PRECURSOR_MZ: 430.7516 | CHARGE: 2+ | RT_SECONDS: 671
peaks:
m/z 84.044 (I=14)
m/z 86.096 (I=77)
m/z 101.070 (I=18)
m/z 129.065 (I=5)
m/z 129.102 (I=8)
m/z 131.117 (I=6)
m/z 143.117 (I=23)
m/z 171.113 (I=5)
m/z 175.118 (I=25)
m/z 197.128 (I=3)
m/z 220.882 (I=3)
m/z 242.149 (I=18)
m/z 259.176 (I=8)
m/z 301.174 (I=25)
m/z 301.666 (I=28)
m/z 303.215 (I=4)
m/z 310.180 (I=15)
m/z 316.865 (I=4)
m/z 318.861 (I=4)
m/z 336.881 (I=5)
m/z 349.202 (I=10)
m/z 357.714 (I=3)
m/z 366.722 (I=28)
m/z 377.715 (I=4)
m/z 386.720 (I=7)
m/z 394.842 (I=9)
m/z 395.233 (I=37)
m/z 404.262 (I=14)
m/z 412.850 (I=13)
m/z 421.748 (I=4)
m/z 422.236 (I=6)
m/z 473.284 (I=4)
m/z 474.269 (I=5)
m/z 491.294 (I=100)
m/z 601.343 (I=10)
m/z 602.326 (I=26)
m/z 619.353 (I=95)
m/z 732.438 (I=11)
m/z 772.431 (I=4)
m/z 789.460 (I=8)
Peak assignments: 84.044 [immonium Q-17], 86.096 [immonium L/I], 101.070 [a2], 129.065 [b2], 143.117 [internal GL-28], 171.113 [internal GL], 175.118 [y1], 242.149 [b3], 301.174 [y5-18^2+], 301.666 [y5-17^2+], 303.215 [y2], 310.180 [y5^2+], 357.714 [y6-18^2+], 366.722 [y6^2+], 386.720 [y7-17^2+], 395.233 [y7^2+], 404.262 [y3], 421.748 [precursor-18^2+], 422.236 [precursor-17^2+], 473.284 [y4-18], 474.269 [y4-17], 491.294 [y4], 601.343 [y5-18], 602.326 [y5-17], 619.353 [y5], 732.438 [y6], 772.431 [y7-17], 789.460 [y7]
First choice: AGLQSTKR
Match probability: 99%
Modified residues: none | Theoretical neutral mass: 859.4876 Da | Intensity explained: 89% | Backbone bonds with an ion: 7 of 7 | Protein: Protease Do-like 1 (KIW84_011471, A0A9D5GUQ2) | Taxon: Pisum sativum | Precursor neutral mass: 859.489 Da | Residues the ladder does not order: none

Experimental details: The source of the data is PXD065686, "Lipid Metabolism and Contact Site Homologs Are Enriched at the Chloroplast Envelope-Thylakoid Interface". The sample was prepared from Lathyrus oleraceus. The study asks how lipids move from the chloroplast envelope to the thylakoid membrane, testing for direct membrane contacts. Pea chloroplast membranes were split into inner envelope and thylakoid fractions and then separated on continuous sucrose gradients. Serial gradient fractions were profiled by proteomics to find proteins enriched in an intermediate-density membrane population. Sample details: material: chloroplast membrane fraction; extract: sucrose gradient membrane fraction, in-gel tryptic digest. Digested with trypsin. The mass spectrometer used for acquisition was Orbitrap Eclipse.